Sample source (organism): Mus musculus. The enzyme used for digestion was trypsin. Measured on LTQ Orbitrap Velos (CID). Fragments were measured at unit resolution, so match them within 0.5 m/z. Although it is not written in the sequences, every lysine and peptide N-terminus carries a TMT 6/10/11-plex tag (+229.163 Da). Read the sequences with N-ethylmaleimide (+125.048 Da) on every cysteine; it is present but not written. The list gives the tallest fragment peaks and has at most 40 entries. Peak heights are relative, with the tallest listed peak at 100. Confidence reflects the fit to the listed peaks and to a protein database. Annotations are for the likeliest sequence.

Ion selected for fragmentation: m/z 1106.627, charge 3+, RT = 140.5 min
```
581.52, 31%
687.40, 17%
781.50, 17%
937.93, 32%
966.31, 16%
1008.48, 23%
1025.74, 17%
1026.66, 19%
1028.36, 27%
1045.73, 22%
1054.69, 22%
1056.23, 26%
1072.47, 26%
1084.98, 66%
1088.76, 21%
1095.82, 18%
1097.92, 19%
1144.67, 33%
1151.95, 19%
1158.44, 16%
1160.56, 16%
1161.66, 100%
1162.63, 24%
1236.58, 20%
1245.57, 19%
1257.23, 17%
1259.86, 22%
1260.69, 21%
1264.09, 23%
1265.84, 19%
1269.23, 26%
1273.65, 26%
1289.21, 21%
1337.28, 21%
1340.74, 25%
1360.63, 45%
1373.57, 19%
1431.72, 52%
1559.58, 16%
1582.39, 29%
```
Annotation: y6 1161.66, y6^2 581.52, y7 1260.69, y8^2 687.40, y19^2 1269.23, y22^2 1431.72, b5 781.50, b8 1144.67, b9 1273.65, b10 1360.63, y6 M+1 1162.63
Proposed peptide: LLPLDTYVESPAAVMDLVPSDKEK, probability 0.90
Modifications: only the fixed ones | Chemical formula: C142[13C]12H252N29[15N]3O45S | Theoretical neutral mass: 3316.8449 Da | Protein: Fucose mutarotase (Fuom, Q8R2K1) | Residues: 65-88 | Taxon: Mus musculus | Measured neutral mass: 3316.859 Da | Residues the ladder does not order: L1-L2, P3-D5, T6-V8, P11-D16, P19-K24